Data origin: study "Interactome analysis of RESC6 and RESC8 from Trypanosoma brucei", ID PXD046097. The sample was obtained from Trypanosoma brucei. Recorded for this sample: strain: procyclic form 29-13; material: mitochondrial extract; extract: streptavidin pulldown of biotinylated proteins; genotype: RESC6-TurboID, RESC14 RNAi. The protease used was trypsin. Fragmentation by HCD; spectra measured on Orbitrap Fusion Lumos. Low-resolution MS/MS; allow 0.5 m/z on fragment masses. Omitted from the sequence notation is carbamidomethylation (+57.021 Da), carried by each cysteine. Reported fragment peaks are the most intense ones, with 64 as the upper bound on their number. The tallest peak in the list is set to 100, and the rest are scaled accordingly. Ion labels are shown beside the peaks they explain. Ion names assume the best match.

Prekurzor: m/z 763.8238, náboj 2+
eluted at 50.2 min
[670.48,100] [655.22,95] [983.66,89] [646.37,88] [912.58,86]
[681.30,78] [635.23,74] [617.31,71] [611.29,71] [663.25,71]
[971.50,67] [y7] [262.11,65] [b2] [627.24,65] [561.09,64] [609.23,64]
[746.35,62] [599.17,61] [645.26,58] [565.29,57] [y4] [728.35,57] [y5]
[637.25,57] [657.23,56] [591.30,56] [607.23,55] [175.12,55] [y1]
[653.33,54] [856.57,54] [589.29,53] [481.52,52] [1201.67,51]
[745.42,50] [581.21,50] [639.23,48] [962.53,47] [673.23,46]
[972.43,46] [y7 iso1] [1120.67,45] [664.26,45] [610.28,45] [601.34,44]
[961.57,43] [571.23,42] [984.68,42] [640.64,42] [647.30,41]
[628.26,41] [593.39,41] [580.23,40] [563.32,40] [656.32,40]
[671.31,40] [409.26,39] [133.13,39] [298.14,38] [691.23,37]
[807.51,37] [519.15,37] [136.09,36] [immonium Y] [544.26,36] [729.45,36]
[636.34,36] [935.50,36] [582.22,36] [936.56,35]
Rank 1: FNYMDQYNEFR (prob. 0.90)
Mods: none | Elemental formula: C69H91N17O21S | Calculated mass: 1525.6296 Da | Precursor error: +2.2 ppm | Share of listed intensity explained: 11% | Bond coverage: 5 of 10 | From protein: superoxide dismutase (Tb11.01.7480, Q381K4) | Location: 52-62 | Organism: Trypanosoma brucei | Precursor neutral mass: 1525.633 Da